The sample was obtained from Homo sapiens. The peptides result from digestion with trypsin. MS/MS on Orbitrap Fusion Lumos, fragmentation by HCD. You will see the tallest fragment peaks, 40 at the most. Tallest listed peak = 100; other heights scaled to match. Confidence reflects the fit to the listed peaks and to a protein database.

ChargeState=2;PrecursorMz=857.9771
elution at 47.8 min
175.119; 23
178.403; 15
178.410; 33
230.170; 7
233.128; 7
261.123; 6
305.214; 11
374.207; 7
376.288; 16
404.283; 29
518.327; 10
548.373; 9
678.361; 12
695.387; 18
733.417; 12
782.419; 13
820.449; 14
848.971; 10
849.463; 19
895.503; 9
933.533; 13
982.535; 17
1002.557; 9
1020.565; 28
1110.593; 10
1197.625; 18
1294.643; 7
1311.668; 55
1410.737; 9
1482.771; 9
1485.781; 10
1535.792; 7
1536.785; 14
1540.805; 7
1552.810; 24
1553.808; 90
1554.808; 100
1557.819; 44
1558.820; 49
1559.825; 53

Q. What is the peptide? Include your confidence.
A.
- (+304.21)-VNSQSLSPYLFR 0.99

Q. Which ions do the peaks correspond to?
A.
175.119	y1
233.128	internal PY-CO
261.123	internal PY
305.214	whole tag
374.207	internal PYL
376.288	a1
404.283	b1
518.327	b2
678.361	y5-NH3
695.387	y5
733.417	b4
782.419	y6
820.449	b5
848.971	precursor-H2O++
849.463	precursor-NH3++
895.503	y7
933.533	b6
982.535	y8
1002.557	b7-H2O
1020.565	b7
1110.593	y9
1197.625	y10
1294.643	y11-NH3
1311.668	y11

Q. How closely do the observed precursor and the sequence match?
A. Error in ppm: +1.3 (calculated m/z 857.9760).